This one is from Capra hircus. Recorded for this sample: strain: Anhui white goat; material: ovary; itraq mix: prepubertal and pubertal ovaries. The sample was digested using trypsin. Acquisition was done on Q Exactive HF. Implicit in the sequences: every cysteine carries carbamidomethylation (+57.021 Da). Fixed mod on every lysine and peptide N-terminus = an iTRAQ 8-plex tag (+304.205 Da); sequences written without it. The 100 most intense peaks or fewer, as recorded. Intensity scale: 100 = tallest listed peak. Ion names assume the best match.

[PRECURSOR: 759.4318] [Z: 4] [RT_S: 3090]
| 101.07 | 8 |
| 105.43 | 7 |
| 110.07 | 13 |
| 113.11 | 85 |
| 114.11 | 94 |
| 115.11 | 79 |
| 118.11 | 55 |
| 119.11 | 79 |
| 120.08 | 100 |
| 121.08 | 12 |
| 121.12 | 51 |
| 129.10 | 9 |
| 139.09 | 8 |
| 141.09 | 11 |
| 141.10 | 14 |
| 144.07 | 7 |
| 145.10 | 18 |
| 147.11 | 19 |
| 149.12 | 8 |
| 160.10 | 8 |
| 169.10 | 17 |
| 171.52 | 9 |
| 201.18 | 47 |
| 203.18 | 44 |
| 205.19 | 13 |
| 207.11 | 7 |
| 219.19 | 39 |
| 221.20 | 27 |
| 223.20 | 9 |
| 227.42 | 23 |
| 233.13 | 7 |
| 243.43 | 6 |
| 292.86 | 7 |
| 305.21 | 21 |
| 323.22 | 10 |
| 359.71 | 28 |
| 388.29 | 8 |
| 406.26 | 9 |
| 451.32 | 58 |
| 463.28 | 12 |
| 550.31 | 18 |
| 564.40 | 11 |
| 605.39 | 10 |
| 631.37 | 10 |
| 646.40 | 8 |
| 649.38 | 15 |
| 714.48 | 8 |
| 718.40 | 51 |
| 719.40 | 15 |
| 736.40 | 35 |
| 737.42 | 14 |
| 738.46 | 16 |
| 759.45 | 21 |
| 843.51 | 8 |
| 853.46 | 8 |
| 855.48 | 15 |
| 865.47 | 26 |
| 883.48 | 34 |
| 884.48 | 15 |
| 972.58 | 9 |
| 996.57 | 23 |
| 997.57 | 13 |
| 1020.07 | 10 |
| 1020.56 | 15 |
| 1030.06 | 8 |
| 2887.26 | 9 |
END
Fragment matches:
451.32 → y1
564.40 → y2
738.46 → y4
406.26 → b1
463.28 → b2
550.31 → b3
649.38 → b4
736.40 → b5
883.48 → b6
996.57 → b7
1020.07 → b14²⁺
631.37 → b4-H2O
718.40 → b5-H2O
865.47 → b6-H2O
855.48 → a6
305.21 → intact tag
113.11 → reporter ion
114.11 → reporter ion
115.11 → reporter ion
118.11 → reporter ion
119.11 → reporter ion
121.12 → reporter ion
719.40 → b5-H2O+i
884.48 → b6+i
997.57 → b7+i
Assignment: TGSVSFLPALKEEAEESSLK, probability 99%
Modified residues: only the fixed ones
Elemental formula: C114[13C]21H224N31[15N]3O43
Theoretical neutral mass: 3033.7002 Da
Mass error: -0.7 ppm
Share of listed intensity explained: 56%
Bond coverage: 11 of 19
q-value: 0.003
Source protein: Nesprin-2 (SYNE2, A0A452F2C5)
Protein's organism: Capra hircus